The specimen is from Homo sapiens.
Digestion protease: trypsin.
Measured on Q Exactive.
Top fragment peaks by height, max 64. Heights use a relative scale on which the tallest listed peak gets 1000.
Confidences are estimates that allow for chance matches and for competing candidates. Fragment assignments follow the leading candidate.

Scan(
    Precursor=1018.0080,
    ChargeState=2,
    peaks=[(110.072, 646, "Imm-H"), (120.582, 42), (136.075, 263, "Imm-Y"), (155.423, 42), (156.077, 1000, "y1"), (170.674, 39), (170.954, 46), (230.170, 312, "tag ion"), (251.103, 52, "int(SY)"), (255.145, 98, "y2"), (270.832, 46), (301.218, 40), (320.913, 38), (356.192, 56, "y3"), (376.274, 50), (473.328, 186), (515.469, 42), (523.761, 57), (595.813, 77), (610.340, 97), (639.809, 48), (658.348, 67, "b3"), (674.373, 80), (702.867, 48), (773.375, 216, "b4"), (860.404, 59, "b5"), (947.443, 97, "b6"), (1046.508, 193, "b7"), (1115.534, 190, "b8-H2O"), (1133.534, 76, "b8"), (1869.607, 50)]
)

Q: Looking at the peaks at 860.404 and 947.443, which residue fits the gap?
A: Here the gap is 87.039, a match for serine (S) with its residue mass of 87.032.

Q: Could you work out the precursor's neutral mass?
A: The calculation (m/z − 1.00728) × 2 returns 2034.001 Da.

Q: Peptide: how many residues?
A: Residues: 17.

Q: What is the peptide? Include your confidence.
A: [+229.1629]-NWQDSSVSYAAGALTVH
How sure: secure

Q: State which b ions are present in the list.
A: b3, b4, b5, b6, b7 and b8.

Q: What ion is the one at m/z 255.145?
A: The peak at m/z 255.145 comes from y2, that is, the last 2 residues (VH), charge 1+.

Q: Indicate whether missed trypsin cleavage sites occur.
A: None were missed.